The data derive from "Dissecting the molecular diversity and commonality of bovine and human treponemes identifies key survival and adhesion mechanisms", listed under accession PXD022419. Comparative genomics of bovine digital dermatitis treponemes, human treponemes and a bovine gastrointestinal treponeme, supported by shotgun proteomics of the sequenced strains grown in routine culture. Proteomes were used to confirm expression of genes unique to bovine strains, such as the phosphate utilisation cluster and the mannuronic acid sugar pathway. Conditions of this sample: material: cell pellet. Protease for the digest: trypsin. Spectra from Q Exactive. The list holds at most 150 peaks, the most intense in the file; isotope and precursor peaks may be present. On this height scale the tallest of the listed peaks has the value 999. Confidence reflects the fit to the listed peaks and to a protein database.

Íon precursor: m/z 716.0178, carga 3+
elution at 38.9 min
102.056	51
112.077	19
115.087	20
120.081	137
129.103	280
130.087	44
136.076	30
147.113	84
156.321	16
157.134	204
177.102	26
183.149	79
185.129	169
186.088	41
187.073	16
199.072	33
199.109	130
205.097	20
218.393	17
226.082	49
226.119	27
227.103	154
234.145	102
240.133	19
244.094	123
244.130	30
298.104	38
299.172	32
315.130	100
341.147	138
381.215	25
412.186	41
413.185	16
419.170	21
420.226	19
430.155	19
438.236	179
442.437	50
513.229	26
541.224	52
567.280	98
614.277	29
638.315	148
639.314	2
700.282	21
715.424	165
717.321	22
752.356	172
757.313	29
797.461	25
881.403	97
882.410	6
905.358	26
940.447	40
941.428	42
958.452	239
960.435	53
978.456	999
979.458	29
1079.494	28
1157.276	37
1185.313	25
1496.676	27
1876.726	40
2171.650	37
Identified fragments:
- y1 +K, 147.113
- y2 +S, 234.145
- y3 +F, 381.215
- y4 +G, 438.236
- y5 +E, 567.280
- y6 +A, 638.315
- y7 +N, 752.356
- y8 +E, 881.403
- y9 +P, 978.456
- b2 +LA, 185.129
- b3 +N, 299.172
- b6 +EAD, 614.277
- b9 +KES, 958.452
- y1-H2O, 129.103
- y1-NH3, 130.087
- y4-H2O, 420.226
- y9-H2O, 960.435
- b9-H2O, 940.447
- b9-NH3, 941.428
- a2, 157.134
- internal GF-CO, 177.102
- internal AN, 186.088
- internal AD, 187.073
- internal PE-CO, 199.109
- internal GF, 205.097
- internal NE-H2O, 226.082
- internal PE, 227.103
- internal NE, 244.094
- internal DK, 244.130
- internal ANE, 315.130
- internal PEN, 341.147
- internal PENA, 412.186
- internal NEAD, 430.155
- internal PENAE, 541.224
- immonium E, 102.056
- immonium F, 120.081
- y6+i, 639.314
- y8+i, 882.410
- y9+i, 979.458
Likeliest peptide: LANEADKESPLPENAEGFSK
Probability correct: 99%
Modifications: none; Formula: C92H144N24O35; Calculated mass: 2145.0226 Da; Bonds covered: 13 of 19; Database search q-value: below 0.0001; Observed mass: 2145.032 Da